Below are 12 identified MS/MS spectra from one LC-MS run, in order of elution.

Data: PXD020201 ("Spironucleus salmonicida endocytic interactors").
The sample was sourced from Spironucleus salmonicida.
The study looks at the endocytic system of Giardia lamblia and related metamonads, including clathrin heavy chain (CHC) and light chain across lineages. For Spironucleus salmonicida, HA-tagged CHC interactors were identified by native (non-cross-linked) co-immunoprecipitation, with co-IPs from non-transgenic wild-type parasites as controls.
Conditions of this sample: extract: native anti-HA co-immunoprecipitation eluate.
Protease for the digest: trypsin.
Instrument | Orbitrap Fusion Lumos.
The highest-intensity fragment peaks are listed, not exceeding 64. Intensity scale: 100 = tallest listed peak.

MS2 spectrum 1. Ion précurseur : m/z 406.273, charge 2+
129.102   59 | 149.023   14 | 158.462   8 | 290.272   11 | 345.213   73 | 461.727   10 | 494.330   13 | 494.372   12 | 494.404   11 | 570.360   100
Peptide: KLPKPTK
Conf.: probable, 90%
Ion assignments: 570.360: y5 | 345.213: y3 | 129.102: y1-18

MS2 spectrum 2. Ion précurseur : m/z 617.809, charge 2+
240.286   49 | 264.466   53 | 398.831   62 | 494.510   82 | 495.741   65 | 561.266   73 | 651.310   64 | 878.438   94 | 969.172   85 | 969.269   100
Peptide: LDQNIDKM[Oxidation]NK
Conf.: probable, 90%
Protein: Uncharacterized protein (SS50377_10375, V6LX24)
Protein's organism: Spironucleus salmonicida
Ion assignments: 878.438: y7 | 561.266: y9(2+) | 651.310: y5

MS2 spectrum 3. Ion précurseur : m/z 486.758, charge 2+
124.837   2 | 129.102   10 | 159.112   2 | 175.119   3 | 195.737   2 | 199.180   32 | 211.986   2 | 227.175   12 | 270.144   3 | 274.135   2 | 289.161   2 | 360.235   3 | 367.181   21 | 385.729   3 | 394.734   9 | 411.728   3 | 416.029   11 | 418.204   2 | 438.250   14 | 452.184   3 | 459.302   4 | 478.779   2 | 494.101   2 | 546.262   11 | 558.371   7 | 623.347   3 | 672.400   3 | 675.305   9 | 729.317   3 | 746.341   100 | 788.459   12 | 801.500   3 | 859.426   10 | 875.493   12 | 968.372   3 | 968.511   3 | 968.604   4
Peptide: IIAEQENR
Conf.: secure, 99%
Protein: SF-assemblin (SS50377_18462, V6LCE0)
Protein's organism: Spironucleus salmonicida
Ion assignments: 746.341: y6 | 199.180: a2 | 227.175: b2 | 546.262: y4 | 859.426: y7 | 675.305: y5 | 729.317: y6-17 | 175.119: y1 | 289.161: y2 | 418.204: y3

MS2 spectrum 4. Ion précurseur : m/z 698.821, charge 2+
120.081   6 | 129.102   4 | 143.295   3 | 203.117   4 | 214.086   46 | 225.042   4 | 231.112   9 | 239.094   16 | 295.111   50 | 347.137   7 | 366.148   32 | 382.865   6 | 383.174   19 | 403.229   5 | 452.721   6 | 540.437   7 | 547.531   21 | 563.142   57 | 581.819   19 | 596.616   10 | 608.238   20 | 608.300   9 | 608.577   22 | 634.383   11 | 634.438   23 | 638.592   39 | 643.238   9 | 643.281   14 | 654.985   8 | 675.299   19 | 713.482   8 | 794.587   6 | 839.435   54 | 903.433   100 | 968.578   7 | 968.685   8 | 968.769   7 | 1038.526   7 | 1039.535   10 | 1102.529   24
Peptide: FM[Oxidation]AQPQM[Oxidation]QAANK
Conf.: probable, 90%
Ion assignments: 903.433: y8 | 839.435: y8-64 | 295.111: b2 | 366.148: b3 | 1102.529: y10 | 643.281: internal-PQM[Oxidation]QAA | 231.112: b2-64 | 1038.526: y10-64 | 347.137: internal-M[Oxidation]AQ | 120.081: immonium F | 403.229: y4 | 129.102: y1-18

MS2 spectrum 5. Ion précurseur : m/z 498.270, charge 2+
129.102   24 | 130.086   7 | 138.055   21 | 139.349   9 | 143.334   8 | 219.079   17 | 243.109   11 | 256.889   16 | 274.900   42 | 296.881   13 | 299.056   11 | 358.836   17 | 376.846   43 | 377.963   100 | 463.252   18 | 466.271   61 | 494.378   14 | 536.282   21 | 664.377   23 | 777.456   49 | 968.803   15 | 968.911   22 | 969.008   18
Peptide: AM[Oxidation]LKNQFK
Conf.: probable, 90%
Protein: Replication factor C (SS50377_16643, V6LIQ3)
Protein's organism: Spironucleus salmonicida
Ion assignments: 466.271: p-64(2+) | 777.456: y6 | 129.102: y1-18 | 664.377: y5 | 536.282: y4 | 219.079: b2 | 130.086: y1-17

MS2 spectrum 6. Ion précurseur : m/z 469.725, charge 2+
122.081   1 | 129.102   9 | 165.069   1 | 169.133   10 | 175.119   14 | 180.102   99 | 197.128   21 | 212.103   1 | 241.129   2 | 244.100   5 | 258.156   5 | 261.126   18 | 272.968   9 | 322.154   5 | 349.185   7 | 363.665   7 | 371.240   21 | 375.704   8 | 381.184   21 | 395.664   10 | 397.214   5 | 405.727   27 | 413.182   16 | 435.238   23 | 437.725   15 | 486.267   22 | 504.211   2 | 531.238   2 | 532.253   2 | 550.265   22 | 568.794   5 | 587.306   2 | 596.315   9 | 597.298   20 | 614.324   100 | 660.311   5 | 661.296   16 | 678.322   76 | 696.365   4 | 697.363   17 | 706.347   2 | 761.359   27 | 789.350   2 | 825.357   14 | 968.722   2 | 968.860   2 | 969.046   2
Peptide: LM[Oxidation]QDLM[Oxidation]R
Conf.: secure, 99%
Ion assignments: 614.324: y5-64 | 678.322: y5 | 761.359: y6-64 | 435.238: y3 | 486.267: y4-64 | 550.265: y4 | 381.184: y6-64(2+) | 197.128: b2-64 | 371.240: y3-64 | 261.126: b2 | 661.296: y5-17 | 413.182: y6(2+) | 437.725: p-64(2+) | 825.357: y6 | 175.119: y1 | 322.154: y2 | 660.311: y5-18 | 258.156: y2-64 | 504.211: b4 | 532.253: y4-18

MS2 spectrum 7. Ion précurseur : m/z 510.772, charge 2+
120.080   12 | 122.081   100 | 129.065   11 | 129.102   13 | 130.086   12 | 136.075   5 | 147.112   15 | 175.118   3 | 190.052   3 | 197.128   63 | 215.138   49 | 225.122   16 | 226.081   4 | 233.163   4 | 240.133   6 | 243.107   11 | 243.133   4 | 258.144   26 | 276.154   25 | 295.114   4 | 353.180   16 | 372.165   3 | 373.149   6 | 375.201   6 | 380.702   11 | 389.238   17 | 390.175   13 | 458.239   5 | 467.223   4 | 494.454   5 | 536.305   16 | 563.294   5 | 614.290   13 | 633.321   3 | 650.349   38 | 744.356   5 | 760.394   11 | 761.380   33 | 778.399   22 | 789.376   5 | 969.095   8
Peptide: EIQNFIEK
Conf.: secure, 99%
Protein: Eukaryotic translation initiation factor 5 (SS50377_15715, V6LIJ4)
Protein's organism: Spironucleus salmonicida
Ion assignments: 215.138: a2 | 650.349: y5 | 761.380: y6-17 | 258.144: y2-18 | 276.154: y2 | 778.399: y6 | 389.238: y3 | 225.122: b2-18 | 353.180: b3-18 | 536.305: y4 | 147.112: y1 | 129.102: y1-18 | 614.290: b5-18 | 390.175: internal-QNF | 120.080: immonium F | 130.086: y1-17 | 243.107: internal-QN | 380.702: y6-18(2+) | 760.394: y6-18 | 375.201: internal-NFI | 243.133: b2 | 467.223: b4-18 | 633.321: y5-17

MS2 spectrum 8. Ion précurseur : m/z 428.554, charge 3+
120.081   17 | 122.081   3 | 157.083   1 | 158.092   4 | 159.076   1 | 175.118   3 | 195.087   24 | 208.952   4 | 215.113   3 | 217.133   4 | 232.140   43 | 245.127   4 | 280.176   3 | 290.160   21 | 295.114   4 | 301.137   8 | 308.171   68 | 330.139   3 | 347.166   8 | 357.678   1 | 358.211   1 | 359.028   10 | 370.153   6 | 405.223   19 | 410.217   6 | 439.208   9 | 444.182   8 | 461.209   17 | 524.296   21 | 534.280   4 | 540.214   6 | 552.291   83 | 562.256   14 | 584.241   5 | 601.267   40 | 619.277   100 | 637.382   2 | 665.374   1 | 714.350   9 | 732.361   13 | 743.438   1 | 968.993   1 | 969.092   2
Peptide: HGIPFIGTNDGR
Conf.: secure, 99%
Protein: 40S ribosomal protein S4 (SS50377_14455, V6LN06)
Protein's organism: Spironucleus salmonicida
Ion assignments: 619.277: y6 | 552.291: b5 | 308.171: b3 | 232.140: y2 | 601.267: y6-18 | 195.087: b2 | 290.160: b3-18 | 524.296: a5 | 405.223: b4 | 120.081: immonium F | 461.209: y4 | 562.256: y5 | 732.361: y7 | 714.350: y7-18 | 444.182: y4-17 | 301.137: y6-18(2+) | 347.166: y3 | 217.133: internal-PF-28 | 245.127: internal-PF | 158.092: y1-17 | 534.280: b5-18 | 280.176: a3 | 175.118: y1 | 215.113: y2-17 | 330.139: y3-17 | 637.382: a6 | 665.374: b6 | 358.211: internal-IPF | 357.678: y7-18(2+) | 159.076: internal-GT

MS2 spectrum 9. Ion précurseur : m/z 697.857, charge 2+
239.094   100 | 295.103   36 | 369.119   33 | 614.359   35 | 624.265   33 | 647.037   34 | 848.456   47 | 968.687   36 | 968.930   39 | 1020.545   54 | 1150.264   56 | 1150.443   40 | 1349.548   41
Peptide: INM[Oxidation]ATFSPLGATR
Conf.: probable, 90%
Protein: Ribosomal protein S8 (SS50377_14656, V6LX76)
Protein's organism: Spironucleus salmonicida
Ion assignments: 1020.545: y10 | 848.456: y8 | 614.359: y6

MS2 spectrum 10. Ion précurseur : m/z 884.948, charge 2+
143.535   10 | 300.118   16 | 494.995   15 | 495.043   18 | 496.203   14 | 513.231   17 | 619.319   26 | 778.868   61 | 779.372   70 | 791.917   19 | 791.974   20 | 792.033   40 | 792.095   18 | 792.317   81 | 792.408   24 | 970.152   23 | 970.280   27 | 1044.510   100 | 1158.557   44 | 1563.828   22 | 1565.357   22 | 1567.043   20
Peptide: VIPSDVNPDVNPFGNGK
Conf.: probable, 90%
Protein: Uncharacterized protein (SS50377_14331, V6LMA0)
Protein's organism: Spironucleus salmonicida
Ion assignments: 1044.510: y10 | 779.372: y15(2+)+i | 778.868: y15(2+) | 1158.557: y11 | 619.319: y6 | 513.231: internal-PSDVN | 300.118: internal-PSD

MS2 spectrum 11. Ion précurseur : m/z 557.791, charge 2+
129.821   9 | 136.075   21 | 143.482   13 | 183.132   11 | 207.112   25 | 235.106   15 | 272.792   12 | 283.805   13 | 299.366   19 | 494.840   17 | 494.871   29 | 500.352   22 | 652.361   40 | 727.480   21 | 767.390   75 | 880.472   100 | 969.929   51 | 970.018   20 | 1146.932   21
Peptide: AYLDGFTISK
Conf.: probable, 90%
Protein: Translation elongation factor 1-beta (SS50377_11568, V6LUC8)
Protein's organism: Spironucleus salmonicida
Ion assignments: 880.472: y8 | 767.390: y7 | 652.361: y6 | 207.112: a2 | 136.075: immonium Y | 235.106: b2

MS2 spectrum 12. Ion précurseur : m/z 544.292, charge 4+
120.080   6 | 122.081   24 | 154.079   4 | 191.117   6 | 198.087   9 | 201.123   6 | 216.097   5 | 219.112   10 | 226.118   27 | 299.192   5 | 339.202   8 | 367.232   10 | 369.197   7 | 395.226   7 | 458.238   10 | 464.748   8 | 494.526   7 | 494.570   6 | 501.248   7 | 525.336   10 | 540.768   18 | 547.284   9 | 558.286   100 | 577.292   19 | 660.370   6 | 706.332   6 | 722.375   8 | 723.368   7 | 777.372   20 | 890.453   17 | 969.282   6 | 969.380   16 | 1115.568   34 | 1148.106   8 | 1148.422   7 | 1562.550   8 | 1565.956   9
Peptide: FAVASAIAGSALPQLAEAHGHR
Conf.: probable, 90%
Protein: Large ribosomal subunit protein uL4 (SS50377_18866, V6LLG6)
Protein's organism: Spironucleus salmonicida
Ion assignments: 558.286: y10(2+) | 1115.568: y10 | 226.118: internal-PQ | 777.372: y7 | 577.292: y5 | 890.453: y8 | 219.112: b2 | 458.238: b5-18 | 547.284: b6 | 198.087: internal-AGS-18 | 722.375: y14(2+) | 339.202: internal-LPQ | 501.248: y9-17(2+) | 369.197: y3 | 120.080: immonium F | 660.370: b7 | 706.332: y6 | 191.117: a2 | 216.097: internal-AGS